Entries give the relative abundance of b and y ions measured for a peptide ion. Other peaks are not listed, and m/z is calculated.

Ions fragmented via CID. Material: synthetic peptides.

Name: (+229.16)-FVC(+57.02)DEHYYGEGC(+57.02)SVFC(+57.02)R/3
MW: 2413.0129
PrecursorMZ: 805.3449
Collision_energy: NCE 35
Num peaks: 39
335.150 29 y_2+
377.239 86 b_1+
414.678 14 y_6++
476.307 71 b_2+
482.218 100 y_3+
509.237 699 b_6++
536.221 14 y_9++
581.286 57 y_4+
590.768 685 b_7++
617.753 86 y_10++
636.338 57 b_3+
668.318 128 y_5+
672.300 357 b_8++
699.284 86 y_11++
700.811 228 b_9++
751.365 999 b_4+
765.332 342 b_10++
767.814 143 y_12++
793.843 100 b_11++
828.349 100 y_6+
832.335 271 y_13++
873.858 114 b_12++
880.407 571 b_5+
885.371 428 y_7+
889.849 29 y_14++
917.374 57 b_13++
966.908 43 b_14++
1014.413 128 y_8+
1017.466 157 b_6+
1019.398 114 y_16++
1040.443 43 b_15++
1071.435 714 y_9+
1120.458 157 b_16++
1180.529 29 b_7+
1234.498 671 y_10+
1343.593 29 b_8+
1397.561 243 y_11+
1400.614 14 b_9+
1534.620 14 y_12+

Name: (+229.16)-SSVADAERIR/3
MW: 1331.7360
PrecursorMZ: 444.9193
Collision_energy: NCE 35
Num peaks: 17
175.119 60 y_1+
222.656 90 y_3++
288.203 30 y_2+
322.696 999 y_5++
380.209 20 y_6++
404.234 40 b_2+
415.728 10 y_7++
503.303 100 b_3+
508.778 10 y_9++
523.277 130 b_8++
573.347 10 y_4+
574.340 60 b_4+
579.819 100 b_9++
644.384 10 y_5+
689.367 440 b_5+
760.404 10 b_6+
889.446 30 b_7+

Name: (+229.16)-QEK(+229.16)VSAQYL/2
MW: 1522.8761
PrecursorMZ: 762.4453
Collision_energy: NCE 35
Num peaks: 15
295.165 10 y_2+
358.229 30 b_1+
472.302 90 b_4++
487.271 60 b_2+
515.818 130 b_5++
551.337 170 b_6++
615.366 999 b_7++
696.898 500 b_8++
844.529 40 b_3+
943.598 50 b_4+
1030.630 30 b_5+
1037.619 60 y_7+
1101.667 50 b_6+
1166.662 50 y_8+
1229.725 30 b_7+

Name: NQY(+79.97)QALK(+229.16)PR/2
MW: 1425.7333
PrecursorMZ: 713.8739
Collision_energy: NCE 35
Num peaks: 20
243.109 50 b_2+
272.172 609 y_2+
371.760 50 y_4++
407.279 60 y_5++
471.308 110 y_6++
486.138 130 b_3+
578.292 50 b_7++
592.823 390 y_7++
614.197 140 b_4+
626.818 140 b_8++
629.430 889 y_3+
656.852 420 y_8++
685.234 240 b_5+
742.514 180 y_4+
798.318 120 b_6+
813.551 210 y_5+
941.609 150 y_6+
1155.576 999 b_7+
1184.639 150 y_7+
1252.629 150 b_8+